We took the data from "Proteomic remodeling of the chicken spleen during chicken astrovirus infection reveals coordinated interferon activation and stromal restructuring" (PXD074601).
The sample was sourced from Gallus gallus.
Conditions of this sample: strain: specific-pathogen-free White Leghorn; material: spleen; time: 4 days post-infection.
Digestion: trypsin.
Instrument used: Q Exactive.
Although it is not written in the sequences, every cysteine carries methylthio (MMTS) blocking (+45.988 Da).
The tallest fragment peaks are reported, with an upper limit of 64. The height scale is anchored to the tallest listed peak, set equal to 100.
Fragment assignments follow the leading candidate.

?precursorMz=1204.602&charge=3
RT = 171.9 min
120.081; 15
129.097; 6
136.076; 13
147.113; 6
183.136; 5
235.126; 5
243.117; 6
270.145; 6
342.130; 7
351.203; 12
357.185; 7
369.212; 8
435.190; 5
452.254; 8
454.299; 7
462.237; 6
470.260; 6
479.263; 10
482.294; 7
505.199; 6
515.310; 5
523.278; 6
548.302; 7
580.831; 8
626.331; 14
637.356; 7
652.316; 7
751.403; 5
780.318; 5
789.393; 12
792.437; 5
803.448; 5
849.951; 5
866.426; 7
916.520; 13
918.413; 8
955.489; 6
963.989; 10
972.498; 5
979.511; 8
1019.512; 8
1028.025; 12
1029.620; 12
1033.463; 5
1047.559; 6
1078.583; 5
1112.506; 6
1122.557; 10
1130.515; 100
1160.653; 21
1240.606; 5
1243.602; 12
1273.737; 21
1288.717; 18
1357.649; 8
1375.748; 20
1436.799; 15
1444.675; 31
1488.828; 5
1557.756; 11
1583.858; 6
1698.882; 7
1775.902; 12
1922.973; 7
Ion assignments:
m/z 147.113: y_1+
m/z 351.203: y_3+
m/z 479.263: y_4+
m/z 626.331: y_5+
m/z 789.393: y_6+
m/z 1033.463: y_8+
m/z 1130.515: y_9+
m/z 1243.602: y_10+
m/z 1357.649: y_11+
m/z 1444.675: y_12+
m/z 1557.756: y_13+
m/z 369.212: b_4+
m/z 482.294: b_5+
m/z 803.448: b_8+
m/z 916.520: b_9+
m/z 1029.620: b_10+
m/z 515.310: b_10++
m/z 1160.653: b_11+
m/z 580.831: b_11++
m/z 1273.737: b_12+
m/z 1436.799: b_13+
m/z 1583.858: b_14+
m/z 792.437: b_14++
m/z 1698.882: b_15+
m/z 849.951: b_15++
m/z 963.989: b_17++
m/z 1028.025: b_18++
m/z 462.237: y_4-NH3+
m/z 1112.506: y_9-H2O+
m/z 955.489: b_17-NH3++
m/z 1019.512: b_18-NH3++
m/z 342.130: PDE internal
m/z 780.318: PDEYFQ internal
m/z 120.081: imm. F
m/z 136.076: imm. Y
Best match: LPTGLPHSLLMLYFDNNQISNIPDEYFQGFK (confidence 99%)
Modified residues: none
Molecular formula: C168H247N39O48S
Explained intensity: 67%
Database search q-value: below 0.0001
Organism: Gallus gallus
Precursor neutral mass: 3610.784 Da
Residues the ladder does not order: L1-G4, P6-S8, D24-E25, G29-F30